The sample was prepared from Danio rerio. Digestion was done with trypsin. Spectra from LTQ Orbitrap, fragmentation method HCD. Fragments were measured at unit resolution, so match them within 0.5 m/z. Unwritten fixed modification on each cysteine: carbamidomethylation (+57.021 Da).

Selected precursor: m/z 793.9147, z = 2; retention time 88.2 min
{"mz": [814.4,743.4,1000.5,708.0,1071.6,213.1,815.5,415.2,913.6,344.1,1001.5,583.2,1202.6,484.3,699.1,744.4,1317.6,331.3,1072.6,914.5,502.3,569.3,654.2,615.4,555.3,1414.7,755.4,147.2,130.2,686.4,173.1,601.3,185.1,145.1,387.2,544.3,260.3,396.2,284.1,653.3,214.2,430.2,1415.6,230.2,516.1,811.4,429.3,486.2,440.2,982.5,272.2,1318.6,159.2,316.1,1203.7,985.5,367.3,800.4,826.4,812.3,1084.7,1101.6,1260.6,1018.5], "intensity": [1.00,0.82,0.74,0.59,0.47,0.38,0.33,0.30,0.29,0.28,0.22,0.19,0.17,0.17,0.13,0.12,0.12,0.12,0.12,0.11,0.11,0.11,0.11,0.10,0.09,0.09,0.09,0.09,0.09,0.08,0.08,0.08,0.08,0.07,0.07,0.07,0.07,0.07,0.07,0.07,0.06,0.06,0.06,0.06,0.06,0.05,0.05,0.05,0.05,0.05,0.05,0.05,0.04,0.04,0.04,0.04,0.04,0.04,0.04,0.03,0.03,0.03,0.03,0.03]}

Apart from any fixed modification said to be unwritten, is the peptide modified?
The answer is no.

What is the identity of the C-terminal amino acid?
That is lysine (K).

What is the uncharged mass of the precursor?
The expression (m/z − 1.00728) × 2 evaluates to 1585.815 Da.

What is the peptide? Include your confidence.
TAPDMASVAGAANVAIK
Certainty: almost certain
Other contenders: none

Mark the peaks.
145.1: a2
147.2: y1
173.1: b2
260.3: y2
331.3: y3
430.2: y4
516.1: b5
544.3: y5
569.3: b6-H2O
615.4: y6
686.4: y7
699.1: y15-H2O²⁺
708.0: y15²⁺
743.4: y8
744.4: y8 13C
755.4: b8-H2O
814.4: y9
815.5: y9 13C
826.4: b9-H2O
913.6: y10
914.5: y10 13C
982.5: y11-H2O
1000.5: y11
1001.5: y11 13C
1071.6: y12
1072.6: y12 13C
1202.6: y13
1203.7: y13 13C
1317.6: y14
1318.6: y14 13C
1414.7: y15
1415.6: y15 13C

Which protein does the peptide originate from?
Vitellogenin 1 (vtg1, Q1LWN2), residues 598 to 614; it is shared, with other genes numbering 3.